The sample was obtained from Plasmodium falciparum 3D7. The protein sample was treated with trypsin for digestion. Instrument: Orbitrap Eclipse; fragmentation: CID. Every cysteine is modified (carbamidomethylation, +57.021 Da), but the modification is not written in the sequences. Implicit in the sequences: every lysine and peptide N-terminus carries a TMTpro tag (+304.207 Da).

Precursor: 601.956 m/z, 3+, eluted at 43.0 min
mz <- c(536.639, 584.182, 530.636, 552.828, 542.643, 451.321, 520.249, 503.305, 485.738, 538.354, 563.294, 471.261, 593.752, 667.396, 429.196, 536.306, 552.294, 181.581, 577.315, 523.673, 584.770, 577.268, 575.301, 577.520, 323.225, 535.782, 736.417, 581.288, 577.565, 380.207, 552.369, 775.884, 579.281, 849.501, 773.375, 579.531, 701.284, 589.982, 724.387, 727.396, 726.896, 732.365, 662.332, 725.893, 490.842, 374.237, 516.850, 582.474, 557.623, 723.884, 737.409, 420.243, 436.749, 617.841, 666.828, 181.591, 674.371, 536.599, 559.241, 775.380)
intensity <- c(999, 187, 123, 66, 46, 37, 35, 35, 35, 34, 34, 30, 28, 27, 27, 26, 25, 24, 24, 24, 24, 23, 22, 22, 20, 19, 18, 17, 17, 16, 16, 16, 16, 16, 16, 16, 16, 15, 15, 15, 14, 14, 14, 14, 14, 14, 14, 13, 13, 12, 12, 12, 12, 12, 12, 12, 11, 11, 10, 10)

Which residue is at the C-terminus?
Lysine (K).

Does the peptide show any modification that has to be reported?
Yes, it is modified: phosphorylation on S1 and phosphorylation on S6.

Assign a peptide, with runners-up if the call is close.
S[Phospho]NDRLS[Phospho]ESK
Confidence in the match: 99%

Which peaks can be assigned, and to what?
451.321 y1 | 520.249 b6-H3PO4++ | 503.305 y6-H3PO4++ | 485.738 b5++ | 538.354 y2 | 667.396 y3 | 429.196 b4++ | 552.294 y6++ | 584.770 b7-H3PO4++ | 736.417 y4-H3PO4 | 380.207 b4-H3PO4++ | 849.501 y5-H3PO4 | 701.284 b3 | 436.749 b5-H3PO4++ | 617.841 y8-H3PO4++ | 666.828 y8++

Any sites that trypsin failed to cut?
1, C-terminal to R4.

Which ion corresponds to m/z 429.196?
You are looking at b4++ at m/z 429.196, which corresponds to the first 4 residues (SNDR), charge 2+.